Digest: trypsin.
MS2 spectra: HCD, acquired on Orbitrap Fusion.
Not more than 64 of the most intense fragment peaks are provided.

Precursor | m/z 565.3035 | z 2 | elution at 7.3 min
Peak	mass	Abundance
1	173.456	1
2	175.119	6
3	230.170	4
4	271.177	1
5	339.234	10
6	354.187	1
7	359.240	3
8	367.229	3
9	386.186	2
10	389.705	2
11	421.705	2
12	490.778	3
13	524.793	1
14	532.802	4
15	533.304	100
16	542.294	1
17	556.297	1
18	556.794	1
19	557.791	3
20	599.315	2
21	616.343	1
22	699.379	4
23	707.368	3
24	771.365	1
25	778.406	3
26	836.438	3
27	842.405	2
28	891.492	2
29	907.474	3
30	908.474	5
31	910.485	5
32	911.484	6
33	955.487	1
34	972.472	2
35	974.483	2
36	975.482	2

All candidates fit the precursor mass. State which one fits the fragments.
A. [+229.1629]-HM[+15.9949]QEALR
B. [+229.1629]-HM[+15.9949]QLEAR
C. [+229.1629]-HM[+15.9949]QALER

(A)
Matched ions (b and y): 9 for A, 4 for B and 4 for C.

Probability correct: 99%
What each peak is: y1 = 175.119, y3 = 359.240, y5 = 616.343, b1 = 367.229, b4 = 771.365, b4++ = 386.186, b5 = 842.405, b5++ = 421.705, b6 = 955.487, y2-NH3 = 271.177, y5-NH3 = 599.315, y6-CH4SO = 699.379, b4-CH4SO = 707.368, b5-CH4SO = 778.406, b6-CH4SO = 891.492, a1 = 339.234, precursor-CH4SO++ = 533.304, precursor-H2O++ = 556.297, precursor-NH3++ = 556.794, whole tag = 230.170